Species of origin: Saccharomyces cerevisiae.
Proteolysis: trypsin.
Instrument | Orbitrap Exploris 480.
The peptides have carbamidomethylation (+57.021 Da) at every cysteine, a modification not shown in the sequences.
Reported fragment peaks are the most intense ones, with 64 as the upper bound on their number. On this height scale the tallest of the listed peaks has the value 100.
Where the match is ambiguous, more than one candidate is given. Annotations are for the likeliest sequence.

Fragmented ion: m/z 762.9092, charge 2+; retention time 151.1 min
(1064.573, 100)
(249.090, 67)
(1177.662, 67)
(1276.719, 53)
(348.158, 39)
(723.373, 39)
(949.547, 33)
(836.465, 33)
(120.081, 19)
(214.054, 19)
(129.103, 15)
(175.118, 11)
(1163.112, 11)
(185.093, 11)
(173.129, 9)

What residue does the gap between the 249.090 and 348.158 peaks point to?
The observed gap, 99.068, agrees with the residue mass of valine (V), 99.068.

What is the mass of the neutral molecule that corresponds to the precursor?
It comes to 1523.804 Da, via (m/z − 1.00728) × 2.

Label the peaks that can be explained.
* 120.081 = F immonium
* 175.118 = y1
* 185.093 = b2-64
* 249.090 = b2
* 348.158 = b3
* 723.373 = y6
* 836.465 = y7
* 949.547 = y8
* 1064.573 = y9
* 1177.662 = y10
* 1276.719 = y11

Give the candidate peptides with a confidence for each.
TM(ox)VIDLINSIFSR (confidence 0.99)

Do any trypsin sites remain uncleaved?
There are none.

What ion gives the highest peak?
The peak at m/z 1064.573 comes from y9, that is, the last 9 residues (DLINSIFSR), charge 1+.

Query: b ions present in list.
b2 and b3.